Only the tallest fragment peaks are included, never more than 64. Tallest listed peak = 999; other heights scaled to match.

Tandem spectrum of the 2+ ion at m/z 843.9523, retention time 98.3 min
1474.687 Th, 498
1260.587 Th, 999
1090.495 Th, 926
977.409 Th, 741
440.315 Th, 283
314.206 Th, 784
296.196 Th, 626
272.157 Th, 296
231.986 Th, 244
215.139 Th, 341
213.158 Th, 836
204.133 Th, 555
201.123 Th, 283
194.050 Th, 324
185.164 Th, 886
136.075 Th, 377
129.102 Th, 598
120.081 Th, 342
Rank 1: IVTLGLINDDENSVGK
Estimated probability: 90%
Mods: none
Formula: C72H123N19O27
Monoisotopic mass: 1685.8836 Da
Precursor error: +3.8 ppm
Bond coverage: 6 of 15
Protein's organism: Bacillus atrophaeus
Stretches of unproven order: I1-V2, G5-L6, N8-V14, G15-K16
Assigned peaks: 1260.59 y12; 1090.50 y10; 185.16 a2; 213.16 b2; 314.21 b3; 977.41 y9; 296.20 b3-H2O; 129.10 y1-H2O; 204.13 y2; 215.14 int TL; 272.16 int TLG; 201.12 int VT

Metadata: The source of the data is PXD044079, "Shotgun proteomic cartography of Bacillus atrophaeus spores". The specimen is from Bacillus atrophaeus ATCC 9372. Experimental condition: strain: ATCC 9372; material: spores; extract: SDS-PAGE single band, trypsin digest. Enzymatic digestion was performed using trypsin. The instrument was Q Exactive HF.